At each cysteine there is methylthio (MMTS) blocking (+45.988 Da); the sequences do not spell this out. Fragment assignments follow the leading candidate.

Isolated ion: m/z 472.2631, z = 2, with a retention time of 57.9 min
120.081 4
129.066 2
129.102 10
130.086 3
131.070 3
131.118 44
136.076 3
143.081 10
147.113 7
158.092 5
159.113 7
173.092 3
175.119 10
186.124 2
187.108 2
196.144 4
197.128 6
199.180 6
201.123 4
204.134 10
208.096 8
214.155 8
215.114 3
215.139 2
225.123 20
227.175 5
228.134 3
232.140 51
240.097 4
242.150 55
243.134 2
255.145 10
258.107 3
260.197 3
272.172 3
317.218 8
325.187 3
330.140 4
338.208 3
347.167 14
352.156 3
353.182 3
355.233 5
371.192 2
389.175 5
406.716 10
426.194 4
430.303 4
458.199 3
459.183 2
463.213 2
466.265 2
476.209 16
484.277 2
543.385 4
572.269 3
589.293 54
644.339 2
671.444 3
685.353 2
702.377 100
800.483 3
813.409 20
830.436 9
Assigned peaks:
| m/z | ion |
|---|---|
| 158.092 | y1-NH3 |
| 175.119 | y1 |
| 199.180 | internal IL-CO |
| 214.155 | a2 |
| 215.114 | y2-NH3 |
| 215.139 | internal LE-CO |
| 225.123 | b2-NH3 |
| 227.175 | internal IL |
| 232.140 | y2 |
| 242.150 | b2 |
| 243.134 | internal LE |
| 330.140 | y3-NH3 |
| 338.208 | b3-NH3 |
| 347.167 | y3 |
| 355.233 | b3 |
| 406.716 | y7-H2O^2 |
| 458.199 | y4-H2O |
| 459.183 | y4-NH3 |
| 476.209 | y4 |
| 484.277 | internal QILE |
| 572.269 | y5-NH3 |
| 589.293 | y5 |
| 685.353 | y6-NH3 |
| 702.377 | y6 |
| 813.409 | y7-NH3 |
| 830.436 | y7 |
Possible sequences:
  LQILEDGR (firm)
PTMs: none | Calculated monoisotopic mass: 942.5134 Da | Precursor mass error: -1.9 ppm | Neutral mass: 942.512 Da

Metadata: The biological material was derived from Marchantia polymorpha. For digestion, trypsin was used. MS instrument: Orbitrap Exploris 480 | fragmentation: HCD.